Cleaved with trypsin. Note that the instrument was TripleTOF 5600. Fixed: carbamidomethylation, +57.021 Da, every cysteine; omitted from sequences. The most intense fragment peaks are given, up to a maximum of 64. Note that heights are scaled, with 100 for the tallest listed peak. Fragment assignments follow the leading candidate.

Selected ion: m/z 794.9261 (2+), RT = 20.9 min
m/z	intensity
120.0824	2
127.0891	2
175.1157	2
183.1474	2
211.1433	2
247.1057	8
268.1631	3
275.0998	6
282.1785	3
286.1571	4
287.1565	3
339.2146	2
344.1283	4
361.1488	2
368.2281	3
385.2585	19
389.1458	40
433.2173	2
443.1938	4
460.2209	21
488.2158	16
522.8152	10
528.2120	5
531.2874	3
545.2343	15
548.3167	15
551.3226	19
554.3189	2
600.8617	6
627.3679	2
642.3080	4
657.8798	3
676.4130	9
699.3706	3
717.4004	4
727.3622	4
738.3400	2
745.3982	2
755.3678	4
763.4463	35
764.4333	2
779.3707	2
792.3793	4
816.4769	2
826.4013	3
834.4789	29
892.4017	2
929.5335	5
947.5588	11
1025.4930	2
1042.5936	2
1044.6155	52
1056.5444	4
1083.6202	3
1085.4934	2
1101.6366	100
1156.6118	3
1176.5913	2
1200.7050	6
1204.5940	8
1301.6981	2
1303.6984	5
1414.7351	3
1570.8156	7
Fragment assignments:
- 175.1157: y1+
- 385.2585: y3+
- 548.3167: y4+
- 676.4130: y5+
- 763.4463: y6+
- 834.4789: y7+
- 947.5588: y8+
- 1044.6155: y9+
- 522.8152: y9++
- 1101.6366: y10+
- 551.3226: y10++
- 1200.7050: y11+
- 600.8617: y11++
- 657.8798: y12++
- 275.0998: b2+
- 389.1458: b3+
- 488.2158: b4+
- 545.2343: b5+
- 755.3678: b7+
- 826.4013: b8+
- 1204.5940: b11+
- 1414.7351: b13+
- 368.2281: y3-NH3+
- 531.2874: y4-NH3+
- 816.4769: y7-H2O+
- 1083.6202: y10-H2O+
- 528.2120: b5-NH3+
- 738.3400: b7-NH3+
- 247.1057: a2+
- 361.1488: a3+
- 460.2209: a4+
- 183.1474: int. PL-CO
- 211.1433: int. PL
- 268.1631: int. GPL
- 282.1785: int. PLA
Candidate: [Gln->pyro-Glu]-QYNVGPLASKYPLR, probability 99%
Formula: C74H113N19O20 | Precursor mass error: -2.1 ppm | Matched intensity: 85% | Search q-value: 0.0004 | Precursor neutral mass: 1587.838 Da | Order not fixed by the main ion series: Q1-Y2, P12-L13